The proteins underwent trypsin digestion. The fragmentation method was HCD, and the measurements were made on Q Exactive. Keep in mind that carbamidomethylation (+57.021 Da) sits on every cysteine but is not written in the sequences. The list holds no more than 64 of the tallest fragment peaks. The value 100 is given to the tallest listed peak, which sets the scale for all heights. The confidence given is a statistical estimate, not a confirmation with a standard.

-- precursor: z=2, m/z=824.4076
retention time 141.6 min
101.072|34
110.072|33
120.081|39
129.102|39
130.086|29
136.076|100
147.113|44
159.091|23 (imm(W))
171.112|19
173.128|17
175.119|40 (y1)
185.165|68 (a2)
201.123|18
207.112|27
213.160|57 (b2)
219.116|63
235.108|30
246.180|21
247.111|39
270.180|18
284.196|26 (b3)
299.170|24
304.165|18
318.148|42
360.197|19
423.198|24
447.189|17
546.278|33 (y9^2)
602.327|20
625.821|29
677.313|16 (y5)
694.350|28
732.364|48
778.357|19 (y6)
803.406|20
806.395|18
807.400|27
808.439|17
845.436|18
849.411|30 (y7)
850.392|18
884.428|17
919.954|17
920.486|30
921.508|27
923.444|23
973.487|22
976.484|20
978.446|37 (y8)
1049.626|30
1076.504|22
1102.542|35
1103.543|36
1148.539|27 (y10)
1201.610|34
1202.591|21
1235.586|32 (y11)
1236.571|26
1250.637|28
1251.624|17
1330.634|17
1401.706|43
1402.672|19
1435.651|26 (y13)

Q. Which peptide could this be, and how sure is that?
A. VLAESGLEATANMWR
Probability: 99%

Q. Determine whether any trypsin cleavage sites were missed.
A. Count: 0.